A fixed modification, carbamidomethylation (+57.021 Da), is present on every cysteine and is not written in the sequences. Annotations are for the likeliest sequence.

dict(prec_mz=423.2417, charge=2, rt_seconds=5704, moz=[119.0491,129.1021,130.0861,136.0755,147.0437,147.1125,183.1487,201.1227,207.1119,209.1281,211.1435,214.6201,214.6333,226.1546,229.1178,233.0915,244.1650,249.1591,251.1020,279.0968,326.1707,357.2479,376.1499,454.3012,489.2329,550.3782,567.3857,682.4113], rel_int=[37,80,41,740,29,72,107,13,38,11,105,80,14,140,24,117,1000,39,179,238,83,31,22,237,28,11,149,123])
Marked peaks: 129.10 y1-H2O; 130.09 y1-NH3; 136.08 Imm-Y; 147.11 y1; 183.15 IP-CO internal; 201.12 DI-CO internal; 211.14 IP internal; 226.15 y2-H2O; 229.12 DI internal; 244.17 y2; 251.10 a2; 279.10 b2; 326.17 DIP internal; 357.25 y3; 454.30 y4; 489.23 b4; 567.39 y5; 682.41 y6
Candidate sequences:
- YDIPIPK (0.55)
- YDLPIPK (0.45)
Measured neutral mass: 844.469 Da

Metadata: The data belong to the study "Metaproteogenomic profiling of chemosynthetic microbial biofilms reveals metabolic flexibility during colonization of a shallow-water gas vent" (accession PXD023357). Sample details: organism: microbial mat metagenome (Epsilon- and Gammaproteobacteria); material: filamentous microbial biofilm; setting: shallow-water marine gas vent, about 3 m depth; extract: total protein, Laemmli buffer and urea, in-gel trypsin digest; method: label-free nanoLC-MS/MS, C18, Q Exactive HF, data-dependent acquisition. Protease: trypsin.